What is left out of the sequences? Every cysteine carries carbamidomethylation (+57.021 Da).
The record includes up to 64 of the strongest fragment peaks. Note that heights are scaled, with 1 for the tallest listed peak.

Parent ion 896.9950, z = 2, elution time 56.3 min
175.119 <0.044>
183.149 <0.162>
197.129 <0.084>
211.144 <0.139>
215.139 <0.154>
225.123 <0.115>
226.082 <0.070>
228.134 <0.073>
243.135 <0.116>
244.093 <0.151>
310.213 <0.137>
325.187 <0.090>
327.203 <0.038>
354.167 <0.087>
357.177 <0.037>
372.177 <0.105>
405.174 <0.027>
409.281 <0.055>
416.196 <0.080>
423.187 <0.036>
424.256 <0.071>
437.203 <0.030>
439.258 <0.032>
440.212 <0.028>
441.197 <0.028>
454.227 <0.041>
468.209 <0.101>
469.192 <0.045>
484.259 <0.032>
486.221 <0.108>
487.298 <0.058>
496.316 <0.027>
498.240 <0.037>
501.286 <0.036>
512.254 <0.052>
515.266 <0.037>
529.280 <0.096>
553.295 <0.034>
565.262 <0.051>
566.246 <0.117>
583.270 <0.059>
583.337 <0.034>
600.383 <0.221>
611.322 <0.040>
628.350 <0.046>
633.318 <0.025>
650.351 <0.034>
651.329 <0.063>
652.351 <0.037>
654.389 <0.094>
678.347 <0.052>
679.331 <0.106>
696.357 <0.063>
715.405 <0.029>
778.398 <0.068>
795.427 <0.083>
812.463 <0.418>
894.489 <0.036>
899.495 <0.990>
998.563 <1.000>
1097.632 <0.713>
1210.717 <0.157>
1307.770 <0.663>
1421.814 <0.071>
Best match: ELENPIVVSPDIGGVVR
Confidence: 0.99
Modifications: none
Calculated mass: 1791.9731 Da
Matched intensity: 88%
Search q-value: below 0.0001
From protein: Ribose-phosphate pyrophosphokinase (prs, Q7N590)
Residues: 160-176
Order not shown by the fragments: E1-L2, G13-V16
Fragment annotation: {"175.119": "y1", "183.149": "int(PI-CO)", "211.144": "int(PI)", "215.139": "a2", "225.123": "b2-H2O", "226.082": "int(EN-H2O)", "228.134": "int(IGG)", "243.135": "b2", "244.093": "int(EN)", "310.213": "int(PIV)", "325.187": "int(NPI)", "327.203": "int(IGGV)", "354.167": "b3-H2O", "357.177": "int(LEN)", "372.177": "b3", "409.281": "int(PIVV)", "424.256": "int(NPIV)", "440.212": "int(PDIGG)", "454.227": "int(LENP)", "468.209": "b4-H2O", "469.192": "b4-NH3", "486.221": "b4", "487.298": "y5", "496.316": "int(PIVVS)", "565.262": "b5-H2O", "566.246": "b5-NH3", "583.270": "b5", "600.383": "y6", "654.389": "y13^2", "678.347": "b6-H2O", "679.331": "b6-NH3", "696.357": "b6", "715.405": "y7", "778.398": "b7-NH3", "795.427": "b7", "812.463": "y8", "894.489": "b8", "899.495": "y9", "998.563": "y10", "1097.632": "y11", "1210.717": "y12", "1307.770": "y13", "1421.814": "y14"}

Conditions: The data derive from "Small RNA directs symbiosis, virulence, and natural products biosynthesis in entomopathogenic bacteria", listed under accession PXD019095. The sample analysed here came from Photorhabdus laumondii. The study examines how the Hfq-dependent small RNA ArcZ controls specialized metabolite production in entomopathogenic bacteria by base-pairing with the mRNA of the repressor HexA. Label-free proteomics of bacterial cell pellets was used alongside transcriptomics to describe the regulon. enzyme=trypsin. Data acquired on Q Exactive.